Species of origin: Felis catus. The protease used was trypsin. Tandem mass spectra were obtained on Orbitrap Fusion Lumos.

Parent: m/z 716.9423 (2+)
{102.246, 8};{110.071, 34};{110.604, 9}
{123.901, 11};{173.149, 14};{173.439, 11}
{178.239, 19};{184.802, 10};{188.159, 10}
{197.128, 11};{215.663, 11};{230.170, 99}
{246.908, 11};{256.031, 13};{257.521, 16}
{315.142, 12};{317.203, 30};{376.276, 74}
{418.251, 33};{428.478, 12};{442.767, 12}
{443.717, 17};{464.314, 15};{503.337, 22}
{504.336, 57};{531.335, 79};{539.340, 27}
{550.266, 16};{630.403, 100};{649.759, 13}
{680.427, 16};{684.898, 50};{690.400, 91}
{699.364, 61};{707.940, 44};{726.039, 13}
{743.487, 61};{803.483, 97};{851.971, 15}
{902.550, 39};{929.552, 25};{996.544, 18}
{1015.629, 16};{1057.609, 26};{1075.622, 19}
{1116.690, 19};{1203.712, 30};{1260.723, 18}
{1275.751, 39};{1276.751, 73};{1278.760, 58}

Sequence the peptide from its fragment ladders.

The neutral mass of the precursor (m/z 716.9423, 2+) is 1431.870 Da.

y series, read from the C-terminus, beginning at water plus a proton (19.018):
y1 376.276: +357.258 = K(+229.16)
y? 504.336: +128.060 = a gap that fits Q, or A + G (order open)
y? 690.400: +186.064 = a gap that fits W, or A + D, or E + G (order open)
y? 803.483: +113.083 = L/I
y? 902.550: +99.067 = V
y? 1015.629: +113.079 = L/I
y? 1116.690: +101.061 = T
From the last y ion up to MH+: 316.19 = S with the terminal +229.16

b series, reading in from the N-terminus, initial value a proton (1.007):
b1 317.203: +316.196 = S with the terminal +229.16
b2 418.251: +101.048 = T
b3 531.335: +113.084 = L/I
b4 630.403: +99.068 = V
b5 743.487: +113.084 = L/I
b? 929.552: +186.065 = a gap that fits W, or A + D, or E + G (order open)
b? 1057.609: +128.057 = a gap that fits Q, or A + G (order open)
Gap from the last b ion to MH+ - H2O: 357.26 = K(+229.16)

Result: [TMT6plex]-STLVL<186.065><128.057>K[TMT6plex], incomplete where a mass is shown. L is written for L/I.

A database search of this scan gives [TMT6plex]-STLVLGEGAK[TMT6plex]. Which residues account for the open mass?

GE accounts for the 186.065 gap (calc. 186.064).
GA accounts for the 128.057 gap (calc. 128.059).
The whole peptide comes to 1431.870 Da, against 1431.870 measured.

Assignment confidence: 99%
What each peak is:
630.403 → b(4)
230.170 → whole tag
803.483 → y(6)
690.400 → y(5)
531.335 → b(3)
376.276 → y(1)
743.487 → b(5)
504.336 → y(3)
707.940 → precursor-H2O^2
902.550 → y(7)
418.251 → b(2)
317.203 → b(1)
1057.609 → b(9)
929.552 → b(7)
503.337 → a(3)
1116.690 → y(9)
1015.629 → y(8)